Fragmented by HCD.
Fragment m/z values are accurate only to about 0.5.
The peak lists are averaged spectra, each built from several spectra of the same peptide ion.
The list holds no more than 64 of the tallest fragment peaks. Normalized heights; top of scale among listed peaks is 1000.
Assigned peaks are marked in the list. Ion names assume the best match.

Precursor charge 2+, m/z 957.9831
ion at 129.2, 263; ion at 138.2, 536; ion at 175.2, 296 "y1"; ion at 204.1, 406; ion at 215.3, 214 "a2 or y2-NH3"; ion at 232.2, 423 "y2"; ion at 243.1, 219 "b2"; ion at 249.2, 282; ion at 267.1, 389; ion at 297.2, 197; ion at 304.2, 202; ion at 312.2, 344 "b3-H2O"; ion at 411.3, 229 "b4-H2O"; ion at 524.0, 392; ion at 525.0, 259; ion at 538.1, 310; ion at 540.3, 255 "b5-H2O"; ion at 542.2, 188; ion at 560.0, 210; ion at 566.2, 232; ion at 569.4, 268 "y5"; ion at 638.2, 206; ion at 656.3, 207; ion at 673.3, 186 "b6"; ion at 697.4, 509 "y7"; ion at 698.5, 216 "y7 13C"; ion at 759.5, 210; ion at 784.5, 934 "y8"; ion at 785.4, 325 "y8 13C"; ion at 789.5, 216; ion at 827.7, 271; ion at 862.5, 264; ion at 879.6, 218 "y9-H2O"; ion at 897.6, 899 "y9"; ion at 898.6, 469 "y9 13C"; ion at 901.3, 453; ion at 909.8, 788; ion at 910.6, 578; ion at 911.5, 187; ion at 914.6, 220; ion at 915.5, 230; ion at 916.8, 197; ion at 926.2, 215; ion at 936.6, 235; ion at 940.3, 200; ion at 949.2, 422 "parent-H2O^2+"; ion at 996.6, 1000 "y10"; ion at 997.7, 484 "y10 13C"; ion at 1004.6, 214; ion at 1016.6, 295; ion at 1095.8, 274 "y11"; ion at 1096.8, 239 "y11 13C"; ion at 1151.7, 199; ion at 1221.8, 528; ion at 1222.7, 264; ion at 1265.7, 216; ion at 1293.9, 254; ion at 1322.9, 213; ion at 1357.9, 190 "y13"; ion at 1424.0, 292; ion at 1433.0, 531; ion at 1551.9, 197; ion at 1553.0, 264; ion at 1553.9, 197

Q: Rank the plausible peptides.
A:
1. ELSVEDM(ox)VVLSGAHTVGR (confidence 99%)

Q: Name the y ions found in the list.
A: y1, y2, y5, y7, y8, y9, y10, y11 and y13.

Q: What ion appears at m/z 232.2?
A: m/z 232.2: y2, the last 2 residues (GR), charge 1+.

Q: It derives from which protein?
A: Peroxidase 1 (PER1, A5H8G4), residues 189 to 206.